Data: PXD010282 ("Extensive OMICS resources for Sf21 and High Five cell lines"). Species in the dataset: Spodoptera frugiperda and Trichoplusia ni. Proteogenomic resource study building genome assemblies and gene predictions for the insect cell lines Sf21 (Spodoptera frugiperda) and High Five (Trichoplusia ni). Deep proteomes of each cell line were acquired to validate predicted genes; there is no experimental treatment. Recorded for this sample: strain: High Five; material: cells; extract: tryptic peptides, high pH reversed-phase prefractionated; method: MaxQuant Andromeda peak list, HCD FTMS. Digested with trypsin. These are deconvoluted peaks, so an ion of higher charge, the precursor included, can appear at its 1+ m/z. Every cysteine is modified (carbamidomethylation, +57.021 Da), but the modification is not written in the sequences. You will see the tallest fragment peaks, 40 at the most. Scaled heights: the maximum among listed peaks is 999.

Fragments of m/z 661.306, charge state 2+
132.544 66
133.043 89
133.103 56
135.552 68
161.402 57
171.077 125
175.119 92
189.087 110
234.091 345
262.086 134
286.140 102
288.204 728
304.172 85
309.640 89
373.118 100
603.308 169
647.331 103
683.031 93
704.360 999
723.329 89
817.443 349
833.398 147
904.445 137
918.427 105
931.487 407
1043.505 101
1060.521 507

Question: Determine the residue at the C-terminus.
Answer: Arginine (R).

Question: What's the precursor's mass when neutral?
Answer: First m/z − 1.00728, then × 2: 1320.597 Da.

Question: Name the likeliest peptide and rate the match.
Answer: CTENLTAEDLR
How sure: confident, 99%

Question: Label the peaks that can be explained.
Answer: 175.119 y1 +R; 288.204 y2 +L; 603.308 y5 +AED; 704.360 y6 +T; 817.443 y7 +L; 931.487 y8 +N; 1060.521 y9 +E; 262.086 b2 +CT; 1043.505 y9-NH3; 373.118 b3-H2O; 133.043 a1; 234.091 a2

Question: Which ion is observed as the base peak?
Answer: The signal at m/z 704.360 corresponds to y6, namely the last 6 residues (TAEDLR), charge 1+.

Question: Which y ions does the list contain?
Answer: y1, y2, y5, y6, y7, y8 and y9.